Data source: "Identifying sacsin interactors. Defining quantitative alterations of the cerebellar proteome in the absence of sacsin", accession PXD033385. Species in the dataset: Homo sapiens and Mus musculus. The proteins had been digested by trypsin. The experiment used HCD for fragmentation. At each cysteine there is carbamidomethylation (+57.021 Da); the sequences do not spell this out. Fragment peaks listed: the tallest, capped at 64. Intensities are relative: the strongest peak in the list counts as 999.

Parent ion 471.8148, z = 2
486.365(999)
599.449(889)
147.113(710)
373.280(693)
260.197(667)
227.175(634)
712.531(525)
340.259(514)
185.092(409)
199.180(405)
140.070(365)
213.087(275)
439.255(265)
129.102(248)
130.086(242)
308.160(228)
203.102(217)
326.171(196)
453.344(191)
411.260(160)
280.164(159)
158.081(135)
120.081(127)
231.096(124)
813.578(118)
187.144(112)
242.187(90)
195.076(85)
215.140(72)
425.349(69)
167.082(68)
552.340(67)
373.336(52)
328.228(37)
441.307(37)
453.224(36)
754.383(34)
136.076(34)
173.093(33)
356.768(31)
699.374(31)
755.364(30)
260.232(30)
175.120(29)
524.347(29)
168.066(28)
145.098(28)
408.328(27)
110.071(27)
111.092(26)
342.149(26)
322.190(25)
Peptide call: ETLLLLLK
Chance of being right: 80%
Next best: ETLILLLK (confidence 15%)
Leucine and isoleucine cannot be told apart here.
Peaks accounted for (top candidate):
y1 147.113
y2 260.197
y3 373.280
y4 486.365
y5 599.449
y6 712.531
y6^2 356.768
y7 813.578
b2 231.096
y1-H2O 129.102
y1-NH3 130.086
y2-H2O 242.187
b2-H2O 213.087
b3-H2O 326.171
b4-H2O 439.255
b5-H2O 552.340
a2 203.102
int(TL-CO) 187.144
int(LL-CO) 199.180
int(TL) 215.140
int(LL) 227.175
int(LLL) 340.259
int(TLLL) 441.307
int(LLLL) 453.344